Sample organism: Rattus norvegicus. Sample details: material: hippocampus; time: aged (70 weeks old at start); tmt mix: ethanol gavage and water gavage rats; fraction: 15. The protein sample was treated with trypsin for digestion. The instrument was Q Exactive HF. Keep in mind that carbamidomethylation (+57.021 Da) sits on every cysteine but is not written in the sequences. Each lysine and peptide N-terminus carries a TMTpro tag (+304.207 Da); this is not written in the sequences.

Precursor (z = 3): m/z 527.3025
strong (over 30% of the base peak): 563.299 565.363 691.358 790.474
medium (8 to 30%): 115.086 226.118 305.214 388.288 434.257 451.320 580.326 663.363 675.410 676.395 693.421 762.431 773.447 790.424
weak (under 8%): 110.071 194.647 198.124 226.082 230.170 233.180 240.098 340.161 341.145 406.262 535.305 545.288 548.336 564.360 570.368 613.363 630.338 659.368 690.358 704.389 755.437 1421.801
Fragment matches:
451.320  y1
565.363  y2
693.421  y3
790.474  y4
434.257  b1
563.299  b2
691.358  b3
790.424  b4
548.336  y2-NH3
675.410  y3-H2O
676.395  y3-NH3
773.447  y4-NH3
545.288  b2-H2O
406.262  a1
535.305  a2
663.363  a3
762.431  a4
198.124  PQ-CO internal
226.118  PQ internal
340.161  PQN internal
305.214  tag ion
Putative peptide: EEQVPQNK
Confidence in the match: very strong
Lower-ranked matches: none found
Modifications: only the fixed ones; Formula: C56[13C]14H116N14[15N]4O22; Theoretical neutral mass: 1578.8863 Da; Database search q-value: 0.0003; Order not shown by the fragments: none